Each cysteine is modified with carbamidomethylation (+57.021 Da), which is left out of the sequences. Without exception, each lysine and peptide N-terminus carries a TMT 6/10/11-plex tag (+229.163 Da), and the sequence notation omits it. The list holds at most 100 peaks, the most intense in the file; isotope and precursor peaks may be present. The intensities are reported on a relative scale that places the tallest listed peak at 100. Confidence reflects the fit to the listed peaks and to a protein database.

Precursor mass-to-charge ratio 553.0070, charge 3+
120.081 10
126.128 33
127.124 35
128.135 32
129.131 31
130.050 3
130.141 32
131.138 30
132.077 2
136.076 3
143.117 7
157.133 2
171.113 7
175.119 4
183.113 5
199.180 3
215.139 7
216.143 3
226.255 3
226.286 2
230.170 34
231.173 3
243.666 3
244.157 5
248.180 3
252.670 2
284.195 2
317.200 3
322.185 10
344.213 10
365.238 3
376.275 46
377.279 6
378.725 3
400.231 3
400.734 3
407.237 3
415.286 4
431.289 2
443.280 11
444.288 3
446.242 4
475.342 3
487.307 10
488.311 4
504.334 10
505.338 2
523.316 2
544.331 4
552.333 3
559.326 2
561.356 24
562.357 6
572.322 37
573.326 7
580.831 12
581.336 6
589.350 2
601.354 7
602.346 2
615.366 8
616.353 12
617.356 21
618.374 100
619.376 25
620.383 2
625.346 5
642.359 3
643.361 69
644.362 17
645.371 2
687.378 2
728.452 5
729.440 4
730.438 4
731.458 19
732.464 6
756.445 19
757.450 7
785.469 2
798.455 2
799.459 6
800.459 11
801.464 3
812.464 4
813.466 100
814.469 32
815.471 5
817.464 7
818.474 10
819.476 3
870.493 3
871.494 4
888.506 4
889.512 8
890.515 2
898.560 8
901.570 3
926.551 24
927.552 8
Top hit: NVEAIGLLGGQK
Match confidence: almost certain
Other possibilities: -
Elemental formula: C68[13C]8H131N17[15N]2O21
Explained intensity: 80%
Bonds covered: 11 of 11
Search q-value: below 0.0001
Precursor neutral mass: 1655.999 Da
Order not shown by the fragments: none
Marked peaks: 126.13: reporter ion; 127.12: reporter ion; 128.14: reporter ion; 129.13: reporter ion; 130.14: reporter ion; 131.14: reporter ion; 143.12: IG-CO internal; 171.11: IG internal; 230.17: cleaved tag; 231.17: cleaved tag iso1; 244.16: y2-NH3 2+; 252.67: y2 2+; 284.20: IGL internal; 344.21: b1; 376.28: y1; 377.28: y1 iso1; 415.29: a2; 443.28: b2; 444.29: b2 iso1; 487.31: y2-NH3; 488.31: y2-NH3 iso1; 504.33: y2; 505.34: y2 iso1; 544.33: a3; 561.36: y3; 562.36: y3 iso1; 572.32: b3; 573.33: b3 iso1; 601.35: y4-NH3; 615.37: a4; 618.37: y4; 619.38: y4 iso1; 620.38: y4 iso2; 625.35: b4-H2O; 643.36: b4; 644.36: b4 iso1; 645.37: b4 iso2; 728.45: a5; 731.46: y5; 732.46: y5 iso1; 756.45: b5; 757.45: b5 iso1; 785.47: a6; 813.47: b6; 814.47: b6 iso1; 815.47: b6 iso2; 898.56: a7; 901.57: y7; 926.55: b7; 927.55: b7 iso1

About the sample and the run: The origin of the sample is Homo sapiens. Sample conditions: strain: SaOS-2; material: osteosarcoma cells; tmt mix: MST4 overexpression and empty vector control, three replicates each. The enzyme used for digestion was trypsin. Fragmentation by HCD; spectra measured on Orbitrap Fusion.